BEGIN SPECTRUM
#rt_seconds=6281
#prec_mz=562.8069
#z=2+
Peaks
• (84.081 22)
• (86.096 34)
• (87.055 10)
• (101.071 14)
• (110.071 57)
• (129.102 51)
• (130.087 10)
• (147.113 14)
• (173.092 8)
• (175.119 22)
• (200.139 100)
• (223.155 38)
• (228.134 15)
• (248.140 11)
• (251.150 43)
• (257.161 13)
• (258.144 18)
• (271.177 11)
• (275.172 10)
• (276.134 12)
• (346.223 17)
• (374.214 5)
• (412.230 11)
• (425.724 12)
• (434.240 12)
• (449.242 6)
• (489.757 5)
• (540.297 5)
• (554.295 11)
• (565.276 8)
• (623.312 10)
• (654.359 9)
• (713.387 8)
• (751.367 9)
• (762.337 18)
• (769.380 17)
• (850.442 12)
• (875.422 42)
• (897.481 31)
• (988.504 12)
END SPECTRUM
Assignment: (cam)-GLKDELHQK [60%] or something unlisted [40%]
Measured neutral mass: 1123.599 Da
Labelled peaks: 147.113 = y1, 275.172 = y2, 412.230 = y3, 654.359 = y5, 769.380 = y6, 897.481 = y7, 449.242 = y7++, 228.134 = b2, 713.387 = b6, 850.442 = b7, 425.724 = b7++, 489.757 = b8++, 129.102 = y1-H2O, 130.087 = y1-NH3, 257.161 = y2-H2O, 258.144 = y2-NH3, 751.367 = y6-H2O, 87.055 = a1, 200.139 = a2, 554.295 = prec-NH3++, 223.155 = int(LH-CO), 251.150 = int(LH), 84.081 = immonium K-NH3, 86.096 = immonium L/I, 101.071 = immonium Q, 110.071 = immonium H

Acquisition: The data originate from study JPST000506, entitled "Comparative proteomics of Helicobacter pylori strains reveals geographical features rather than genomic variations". The protein sample was treated with trypsin for digestion.